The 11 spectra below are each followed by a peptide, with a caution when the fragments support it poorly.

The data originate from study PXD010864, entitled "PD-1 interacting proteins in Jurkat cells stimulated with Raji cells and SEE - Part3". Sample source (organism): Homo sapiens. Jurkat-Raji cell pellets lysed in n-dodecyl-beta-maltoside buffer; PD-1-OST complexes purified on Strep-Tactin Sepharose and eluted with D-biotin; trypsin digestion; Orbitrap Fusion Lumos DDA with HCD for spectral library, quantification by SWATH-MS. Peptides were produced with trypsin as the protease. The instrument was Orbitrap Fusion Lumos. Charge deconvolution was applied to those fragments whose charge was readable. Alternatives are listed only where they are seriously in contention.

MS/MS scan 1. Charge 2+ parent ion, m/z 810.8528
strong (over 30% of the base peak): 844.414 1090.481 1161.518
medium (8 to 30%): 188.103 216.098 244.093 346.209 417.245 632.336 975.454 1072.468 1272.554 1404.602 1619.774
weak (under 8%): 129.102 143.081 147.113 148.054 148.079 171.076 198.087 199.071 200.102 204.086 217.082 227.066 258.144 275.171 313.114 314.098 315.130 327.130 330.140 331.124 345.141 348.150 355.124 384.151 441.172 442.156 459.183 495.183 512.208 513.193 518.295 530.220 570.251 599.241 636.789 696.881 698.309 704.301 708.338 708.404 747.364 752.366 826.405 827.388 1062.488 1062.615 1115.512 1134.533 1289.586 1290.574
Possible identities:
1. SENENQEQIE[Carbamidomethyl]ESK, very low
2. SENENQEQIEE[Carbamidomethyl]SK, very low
3. SENENQE[Carbamidomethyl]QIEESK, very low
Ions assigned for the first candidate: y(9) 1161.518 | b(9) 1072.468 | y(11) 1404.602 | y(10)-H2O 1272.554 | b(2)-H2O 199.071 | b(3) 331.124 | b(3)-H2O 313.114 | y(1) 147.113 | y(10) 1290.574 | y(1)-H2O 129.102 | b(4)-H2O 442.156 | b(3)-NH3 314.098 | y(10)-H2O 2+ 636.789 | b(2) 217.082

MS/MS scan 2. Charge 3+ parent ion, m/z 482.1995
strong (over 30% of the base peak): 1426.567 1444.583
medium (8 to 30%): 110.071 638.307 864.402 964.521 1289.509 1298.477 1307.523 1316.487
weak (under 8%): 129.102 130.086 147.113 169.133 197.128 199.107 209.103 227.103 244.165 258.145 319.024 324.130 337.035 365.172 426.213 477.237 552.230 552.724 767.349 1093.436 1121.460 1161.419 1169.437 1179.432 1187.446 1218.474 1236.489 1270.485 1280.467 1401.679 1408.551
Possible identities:
1. HADQYKEQMEK plus a calcium ion in place of two protons (+37.947 Da), site not determined, fairly high
Ions assigned: parent 1444.583 | b(10) 1298.477 | y(10) 1307.523 | y(10)-H2O 1289.509 | H immonium 110.071 | y(1)-H2O 129.102 | y(1) 147.113 | y(8) 1121.460 | y(9) 1236.489 | b(9) 1169.437 | b(2) 209.103 | y(1)-NH3 130.086 | y(8)-H2O 2+ 552.230 | b(3) 324.130 | a(10) 1270.485 | y(8)-NH3 2+ 552.724 | y(9)-H2O 1218.474 | y(2)-H2O 258.145 | b(10)-H2O 1280.467

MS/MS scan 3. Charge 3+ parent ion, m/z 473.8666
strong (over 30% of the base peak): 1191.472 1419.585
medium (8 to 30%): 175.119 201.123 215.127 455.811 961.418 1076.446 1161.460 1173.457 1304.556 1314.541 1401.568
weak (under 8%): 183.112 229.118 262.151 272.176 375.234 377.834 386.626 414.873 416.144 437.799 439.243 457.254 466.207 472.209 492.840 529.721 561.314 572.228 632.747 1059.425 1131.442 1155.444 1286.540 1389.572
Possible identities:
1. DLDDFQSWLSR, carrying a calcium ion in place of two protons (+37.947 Da) at an undetermined site, fairly high
Ions assigned: parent 1419.585 | y(9) 1191.472 | a(2) 201.123 | y(10) 1304.556 | y(9)-H2O 1173.457 | y(8) 1076.446 | y(1) 175.119 | y(10)-H2O 1286.540 | y(4) 561.314 | y(8)-NH3 1059.425 | y(3) 375.234 | y(8)-H2O 2+ 529.721 | b(2) 229.118 | y(2) 262.151

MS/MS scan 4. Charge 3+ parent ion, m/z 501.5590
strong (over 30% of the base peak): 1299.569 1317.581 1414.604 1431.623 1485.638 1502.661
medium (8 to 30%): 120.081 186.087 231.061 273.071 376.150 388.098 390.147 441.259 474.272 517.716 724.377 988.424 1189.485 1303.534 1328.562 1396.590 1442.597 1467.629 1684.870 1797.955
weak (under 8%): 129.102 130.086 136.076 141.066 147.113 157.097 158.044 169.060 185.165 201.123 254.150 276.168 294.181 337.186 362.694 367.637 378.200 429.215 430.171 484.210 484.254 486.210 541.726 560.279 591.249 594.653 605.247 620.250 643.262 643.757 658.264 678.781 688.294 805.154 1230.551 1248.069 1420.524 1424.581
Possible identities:
1. ANSLEPEPWFFK and a calcium ion in place of two protons (+37.947 Da), position not fixed by the fragments, fairly high
Ions assigned: y(10) 1317.581 | y(11) 1431.623 | y(11)-NH3 1414.604 | y(10)-H2O 1299.569 | parent 1502.661 | y(7) 988.424 | y(5) 724.377 | F immonium 120.081 | b(2) 186.087 | b(2)-NH3 169.060 | y(1) 147.113 | y(1)-H2O 129.102 | y(9) 1230.551 | y(2) 294.181 | y(1)-NH3 130.086 | internal SL 201.123 | y(5) 2+ 362.694

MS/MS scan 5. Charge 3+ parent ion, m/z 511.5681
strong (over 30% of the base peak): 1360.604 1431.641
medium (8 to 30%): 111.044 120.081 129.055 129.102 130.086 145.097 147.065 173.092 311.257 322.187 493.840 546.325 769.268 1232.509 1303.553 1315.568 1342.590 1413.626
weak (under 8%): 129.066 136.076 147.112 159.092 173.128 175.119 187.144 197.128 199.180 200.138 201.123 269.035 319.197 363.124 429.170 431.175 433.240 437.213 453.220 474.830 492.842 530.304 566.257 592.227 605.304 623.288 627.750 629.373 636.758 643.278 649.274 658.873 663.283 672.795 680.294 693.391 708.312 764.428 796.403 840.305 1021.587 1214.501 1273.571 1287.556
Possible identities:
1. TASNVEEAFINTAK + a calcium ion in place of two protons (+37.947 Da) (site open), fairly high
Ions assigned: y(12) 1360.604 | y(13) 1431.641 | y(12)-H2O 1342.590 | a(2) 145.097 | y(13)-H2O 1413.626 | y(1)-H2O 129.102 | F immonium 120.081 | b(2) 173.092 | b(7) 769.268 | y(5) 546.325 | y(1)-NH3 130.086 | y(1) 147.112 | y(4) 433.240 | b(11) 1214.501 | y(7) 764.428 | y(11) 1273.571 | y(6) 693.391 | y(2)-NH3 201.123 | b(8) 840.305 | y(2)-H2O 200.138 | y(3) 319.197

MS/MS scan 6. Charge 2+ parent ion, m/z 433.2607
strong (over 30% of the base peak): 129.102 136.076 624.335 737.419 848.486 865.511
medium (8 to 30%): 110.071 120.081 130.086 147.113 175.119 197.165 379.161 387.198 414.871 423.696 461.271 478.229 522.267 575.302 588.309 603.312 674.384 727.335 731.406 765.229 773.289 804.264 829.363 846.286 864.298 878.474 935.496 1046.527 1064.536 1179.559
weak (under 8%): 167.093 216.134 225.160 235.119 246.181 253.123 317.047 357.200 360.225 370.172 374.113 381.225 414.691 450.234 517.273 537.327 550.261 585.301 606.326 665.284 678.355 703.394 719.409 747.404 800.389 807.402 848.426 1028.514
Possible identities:
1. KIYTNVK, fairly high
Formula: C40H68N10O11; Residues whose order the peaks leave open: none
Ions assigned: y(1)-H2O 129.102 | y(5) 624.335 | y(6) 737.419 | parent 865.511 | Y immonium 136.076 | y(1) 147.113 | y(1)-NH3 130.086 | y(4) 461.271 | b(5)-NH3 603.312 | internal YTN 379.161 | internal YTNV 478.229 | y(3) 360.225 | b(6) 719.409 | y(2) 246.181 | y(5)-H2O 606.326 | b(2)-NH3 225.160

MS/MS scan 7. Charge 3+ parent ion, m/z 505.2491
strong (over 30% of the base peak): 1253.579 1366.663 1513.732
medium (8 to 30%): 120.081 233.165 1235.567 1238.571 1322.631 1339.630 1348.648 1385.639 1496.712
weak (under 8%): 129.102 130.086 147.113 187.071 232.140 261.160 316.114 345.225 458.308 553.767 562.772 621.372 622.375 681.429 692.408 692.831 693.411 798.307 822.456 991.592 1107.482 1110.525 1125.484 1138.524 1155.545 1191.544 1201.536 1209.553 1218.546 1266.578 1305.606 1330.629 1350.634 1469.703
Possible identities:
1. FLEQQNQVLQTK and a calcium ion in place of two protons (+37.947 Da), position not fixed by the fragments, fairly high
Ions assigned: parent 1513.732 | y(11) 1366.663 | y(10) 1253.579 | y(10)-H2O 1235.567 | F immonium 120.081 | a(2) 233.165 | y(11)-H2O 1348.648 | b(10) 1266.578 | b(9) 1138.524 | y(1) 147.113 | b(2) 261.160 | y(1)-H2O 129.102 | y(1)-NH3 130.086 | a(9) 1110.525 | b(6) 798.307

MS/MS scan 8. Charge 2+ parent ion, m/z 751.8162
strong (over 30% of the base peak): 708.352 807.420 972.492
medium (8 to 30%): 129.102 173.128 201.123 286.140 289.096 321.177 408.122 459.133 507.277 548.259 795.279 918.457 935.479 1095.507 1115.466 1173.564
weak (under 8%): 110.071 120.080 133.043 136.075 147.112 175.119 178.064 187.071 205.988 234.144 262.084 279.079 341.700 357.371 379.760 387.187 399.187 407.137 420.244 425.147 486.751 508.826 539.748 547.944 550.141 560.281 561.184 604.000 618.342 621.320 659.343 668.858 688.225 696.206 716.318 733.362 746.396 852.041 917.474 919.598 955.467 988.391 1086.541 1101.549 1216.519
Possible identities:
1. C[Pyro-carbamidomethyl]YTC[Carbamidomethyl]QVSNSVSSK, medium
Ions assigned: y(7) 708.352 | y(8) 807.420 | y(9) 935.479 | y(3) 321.177 | internal C[Carbamidomethyl]Q 289.096 | b(6) 795.279 | y(10) 1095.507 | y(1)-H2O 129.102 | b(3) 408.122 | y(5) 507.277 | y(9)-NH3 918.457 | y(10) 2+ 548.259 | C(cam) immonium 133.043 | y(2) 234.144 | y(1) 147.112 | internal TC[Carbamidomethyl] 262.084 | b(5) 696.206 | y(10)-NH3 2+ 539.748 | b(4)-H2O 550.141 | y(4) 420.244 | Y immonium 136.075 | y(6) 621.320 | internal YTC[Carbamidomethyl] 425.147 | internal YTC[Carbamidomethyl]-H2O 407.137 | y(9)-H2O 917.474 | a(2) 279.079

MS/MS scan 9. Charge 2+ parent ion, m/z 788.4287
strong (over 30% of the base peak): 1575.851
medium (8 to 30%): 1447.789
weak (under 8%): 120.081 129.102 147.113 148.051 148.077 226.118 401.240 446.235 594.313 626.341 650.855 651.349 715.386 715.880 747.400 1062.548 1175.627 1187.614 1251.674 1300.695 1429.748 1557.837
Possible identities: unassigned

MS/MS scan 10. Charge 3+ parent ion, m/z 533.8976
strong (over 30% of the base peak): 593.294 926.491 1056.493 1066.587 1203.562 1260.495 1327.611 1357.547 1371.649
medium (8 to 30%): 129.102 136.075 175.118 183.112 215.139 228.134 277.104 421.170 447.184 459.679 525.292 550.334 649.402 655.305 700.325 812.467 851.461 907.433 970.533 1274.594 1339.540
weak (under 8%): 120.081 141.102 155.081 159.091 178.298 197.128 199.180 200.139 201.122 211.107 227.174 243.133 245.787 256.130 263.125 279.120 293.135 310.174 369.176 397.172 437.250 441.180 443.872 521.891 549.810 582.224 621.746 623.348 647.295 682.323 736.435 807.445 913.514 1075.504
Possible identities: not identified

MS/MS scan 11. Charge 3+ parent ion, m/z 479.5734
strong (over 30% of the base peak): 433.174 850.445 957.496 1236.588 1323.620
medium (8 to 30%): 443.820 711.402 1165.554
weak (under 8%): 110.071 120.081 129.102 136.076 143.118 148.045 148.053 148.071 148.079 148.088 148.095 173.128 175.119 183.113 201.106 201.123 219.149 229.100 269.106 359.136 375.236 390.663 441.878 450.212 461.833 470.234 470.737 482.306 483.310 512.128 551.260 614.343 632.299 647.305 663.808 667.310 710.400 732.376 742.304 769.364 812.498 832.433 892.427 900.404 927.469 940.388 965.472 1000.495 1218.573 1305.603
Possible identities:
1. LSAAEDPLVQSLR + a calcium ion in place of two protons (+37.947 Da) (site open), fairly high
Ions assigned: y(12) 1323.620 | y(11) 1236.588 | y(10) 1165.554 | y(12)-H2O 1305.603 | b(2) 201.123 | a(2) 173.128 | y(1) 175.119 | y(12) 3+ 441.878 | y(11)-H2O 1218.573 | y(8) 965.472 | y(3) 375.236 | b(2)-H2O 183.113 | y(7) 812.498